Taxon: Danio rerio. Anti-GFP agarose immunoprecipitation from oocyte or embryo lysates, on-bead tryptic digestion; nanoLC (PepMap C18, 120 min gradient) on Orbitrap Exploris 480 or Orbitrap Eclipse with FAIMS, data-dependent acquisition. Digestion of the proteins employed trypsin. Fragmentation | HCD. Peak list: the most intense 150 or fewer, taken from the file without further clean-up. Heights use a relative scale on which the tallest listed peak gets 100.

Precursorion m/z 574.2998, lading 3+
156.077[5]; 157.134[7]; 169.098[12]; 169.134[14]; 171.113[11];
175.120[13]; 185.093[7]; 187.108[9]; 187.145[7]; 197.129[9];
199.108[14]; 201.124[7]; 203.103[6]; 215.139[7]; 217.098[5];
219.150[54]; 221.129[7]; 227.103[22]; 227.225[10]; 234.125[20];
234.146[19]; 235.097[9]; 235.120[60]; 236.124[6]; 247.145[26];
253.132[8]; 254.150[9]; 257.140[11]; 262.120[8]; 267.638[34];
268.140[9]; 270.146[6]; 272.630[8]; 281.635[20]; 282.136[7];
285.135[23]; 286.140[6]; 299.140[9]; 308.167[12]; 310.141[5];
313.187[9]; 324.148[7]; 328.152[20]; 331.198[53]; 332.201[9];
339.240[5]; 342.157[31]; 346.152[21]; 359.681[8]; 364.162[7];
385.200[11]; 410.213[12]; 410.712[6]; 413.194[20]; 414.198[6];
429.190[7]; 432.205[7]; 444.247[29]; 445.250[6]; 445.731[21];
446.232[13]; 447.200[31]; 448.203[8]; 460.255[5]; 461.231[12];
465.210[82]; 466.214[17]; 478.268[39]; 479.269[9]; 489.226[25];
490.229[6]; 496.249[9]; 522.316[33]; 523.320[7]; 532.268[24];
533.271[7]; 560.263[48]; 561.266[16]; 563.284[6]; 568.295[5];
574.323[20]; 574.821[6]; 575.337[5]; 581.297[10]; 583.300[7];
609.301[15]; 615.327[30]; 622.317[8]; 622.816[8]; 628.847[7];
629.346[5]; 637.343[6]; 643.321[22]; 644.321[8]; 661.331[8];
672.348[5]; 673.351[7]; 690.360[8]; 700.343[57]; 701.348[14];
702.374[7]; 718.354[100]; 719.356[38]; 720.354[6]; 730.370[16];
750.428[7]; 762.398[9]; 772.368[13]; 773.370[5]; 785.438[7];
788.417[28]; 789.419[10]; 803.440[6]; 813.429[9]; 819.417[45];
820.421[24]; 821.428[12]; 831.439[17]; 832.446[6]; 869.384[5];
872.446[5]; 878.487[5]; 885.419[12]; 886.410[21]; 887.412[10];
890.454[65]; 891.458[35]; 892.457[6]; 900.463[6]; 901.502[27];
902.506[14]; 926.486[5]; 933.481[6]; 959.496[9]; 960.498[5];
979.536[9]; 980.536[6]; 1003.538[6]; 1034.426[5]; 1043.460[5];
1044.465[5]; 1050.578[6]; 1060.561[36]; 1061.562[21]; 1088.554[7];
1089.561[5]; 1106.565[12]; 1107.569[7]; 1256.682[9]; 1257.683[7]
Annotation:
* 234.146 = y2+
* 331.198 = y3+
* 478.268 = y4+
* 615.327 = y5+
* 308.167 = y5++
* 762.398 = y6+
* 819.417 = y7+
* 410.213 = y7++
* 890.454 = y8+
* 445.731 = y8++
* 1003.538 = y9+
* 1060.561 = y10+
* 1256.682 = y12+
* 628.847 = y12++
* 235.120 = b2+
* 364.162 = b3+
* 465.210 = b4+
* 281.635 = b5++
* 661.331 = b6+
* 718.354 = b7+
* 359.681 = b7++
* 831.439 = b8+
* 959.496 = b10+
* 1106.565 = b11+
* 622.317 = b12++
* 313.187 = y3-H2O+
* 460.255 = y4-H2O+
* 872.446 = y8-H2O+
* 346.152 = b3-H2O+
* 447.200 = b4-H2O+
* 272.630 = b5-H2O++
* 643.321 = b6-H2O+
* 700.343 = b7-H2O+
* 813.429 = b8-H2O+
* 1088.554 = b11-H2O+
* 690.360 = a7+
* 803.440 = a8+
* 568.295 = prec-H2O+++
* 169.134 = int PV-CO
* 171.113 = int GI
* 185.093 = int PS
* 197.129 = int PV
* 199.108 = int TP
* 227.103 = int PE
* 254.150 = int PVG
* 257.140 = int FH-CO
* 285.135 = int FH
* 310.141 = int PET-H2O
* 328.152 = int PET
* 342.157 = int GFH
* 413.194 = int AGFH
* 432.205 = int FHF
* 489.226 = int GFHF
* 581.297 = int PETPVG
* 236.124 = b2+ iso1
* 282.136 = b5++ iso1
* 286.140 = int FH iso1
* 332.201 = y3+ iso1
* 410.712 = y7++ iso1
* 414.198 = int AGFH iso1
* 446.232 = y8++ iso1
* 448.203 = b4-H2O+ iso1
* 466.214 = b4+ iso1
* 479.269 = y4+ iso1
* 490.229 = int GFHF iso1
* 622.816 = b12++ iso1
* 629.346 = y12++ iso1
* 644.321 = b6-H2O+ iso1
* 701.348 = b7-H2O+ iso1
* 719.356 = b7+ iso1
* 720.354 = b7+ iso2
* 820.421 = y7+ iso1
* 821.428 = y7+ iso2
* 832.446 = b8+ iso1
* 891.458 = y8+ iso1
* 892.457 = y8+ iso2
* 960.498 = b10+ iso1
* 1061.562 = y10+ iso1
* 1089.561 = b11-H2O+ iso1
* 1107.569 = b11+ iso1
* 1257.683 = y12+ iso1
Candidate: HPETPVGIAGFHFPSK, 99%
Elemental formula: C81H117N21O21; Mass error: +2.5 ppm; Cleavages seen: 13 of 15; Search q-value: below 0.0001; Protein match: RNA-binding protein NOB1 (nob1, I3ISV3); Species: Danio rerio; Measured neutral mass: 1719.878 Da